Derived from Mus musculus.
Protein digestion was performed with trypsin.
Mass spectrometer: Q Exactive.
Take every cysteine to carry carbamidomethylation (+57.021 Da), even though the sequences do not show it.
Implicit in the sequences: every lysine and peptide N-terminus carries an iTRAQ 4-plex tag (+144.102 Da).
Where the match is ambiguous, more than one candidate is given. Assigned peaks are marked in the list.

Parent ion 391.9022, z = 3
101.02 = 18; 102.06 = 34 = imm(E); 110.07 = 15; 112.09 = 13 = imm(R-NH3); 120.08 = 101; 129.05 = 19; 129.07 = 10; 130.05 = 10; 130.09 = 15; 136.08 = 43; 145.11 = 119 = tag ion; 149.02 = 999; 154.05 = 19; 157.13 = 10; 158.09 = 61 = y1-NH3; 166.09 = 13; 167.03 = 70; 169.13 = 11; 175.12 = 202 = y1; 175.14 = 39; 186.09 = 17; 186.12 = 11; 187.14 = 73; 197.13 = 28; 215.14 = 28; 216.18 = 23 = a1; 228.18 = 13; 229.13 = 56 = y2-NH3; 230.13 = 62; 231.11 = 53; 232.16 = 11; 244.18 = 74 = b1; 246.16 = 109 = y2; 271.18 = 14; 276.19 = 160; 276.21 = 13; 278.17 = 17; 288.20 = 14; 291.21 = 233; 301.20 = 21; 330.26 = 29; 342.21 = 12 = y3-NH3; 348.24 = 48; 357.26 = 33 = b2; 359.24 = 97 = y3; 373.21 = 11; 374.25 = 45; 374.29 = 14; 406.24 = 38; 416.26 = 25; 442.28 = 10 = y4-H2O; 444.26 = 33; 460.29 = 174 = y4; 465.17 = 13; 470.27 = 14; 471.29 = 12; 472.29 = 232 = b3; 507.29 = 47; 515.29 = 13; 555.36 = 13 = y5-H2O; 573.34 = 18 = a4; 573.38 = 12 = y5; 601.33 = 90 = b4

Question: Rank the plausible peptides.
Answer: VLDELTLAR
Chance of being right: 99%